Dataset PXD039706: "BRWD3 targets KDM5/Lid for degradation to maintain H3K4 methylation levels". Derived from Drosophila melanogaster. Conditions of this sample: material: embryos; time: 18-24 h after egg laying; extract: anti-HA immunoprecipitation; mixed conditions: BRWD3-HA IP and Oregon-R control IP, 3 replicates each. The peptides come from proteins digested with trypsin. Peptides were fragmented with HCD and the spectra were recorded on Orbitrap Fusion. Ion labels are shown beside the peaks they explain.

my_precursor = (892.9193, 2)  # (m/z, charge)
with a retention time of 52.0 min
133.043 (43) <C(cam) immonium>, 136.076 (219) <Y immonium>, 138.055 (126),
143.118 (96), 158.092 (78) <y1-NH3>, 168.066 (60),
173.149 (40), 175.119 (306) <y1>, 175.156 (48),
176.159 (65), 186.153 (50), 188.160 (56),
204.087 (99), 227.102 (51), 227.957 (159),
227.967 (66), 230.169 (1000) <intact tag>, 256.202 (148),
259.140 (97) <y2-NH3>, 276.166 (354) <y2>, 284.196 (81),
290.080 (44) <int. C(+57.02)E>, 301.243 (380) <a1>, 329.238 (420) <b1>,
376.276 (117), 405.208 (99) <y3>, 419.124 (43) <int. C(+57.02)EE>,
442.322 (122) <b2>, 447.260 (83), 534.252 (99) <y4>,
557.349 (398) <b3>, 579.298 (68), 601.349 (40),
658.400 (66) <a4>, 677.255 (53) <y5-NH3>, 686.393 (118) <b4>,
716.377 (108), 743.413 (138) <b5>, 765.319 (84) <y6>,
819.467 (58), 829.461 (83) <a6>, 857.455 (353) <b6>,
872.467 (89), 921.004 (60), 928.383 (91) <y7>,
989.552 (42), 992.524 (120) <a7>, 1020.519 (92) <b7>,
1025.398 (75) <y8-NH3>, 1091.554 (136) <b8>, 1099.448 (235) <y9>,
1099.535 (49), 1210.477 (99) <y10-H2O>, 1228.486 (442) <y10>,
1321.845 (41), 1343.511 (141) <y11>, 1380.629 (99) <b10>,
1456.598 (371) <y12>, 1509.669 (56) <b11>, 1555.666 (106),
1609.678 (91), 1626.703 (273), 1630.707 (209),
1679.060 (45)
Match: (+229.16)-VLDEGNYAC(+57.02)EETR
Match confidence: almost certain, 99%
Lower-ranked matches: -
Mods: a TMT 6/10/11-plex tag on the N-terminus and carbamidomethylation on C9
Theoretical neutral mass: 1783.8250 Da
Error: -0.5 ppm
Cleavages seen: 12 of 12
Stretches of unproven order: none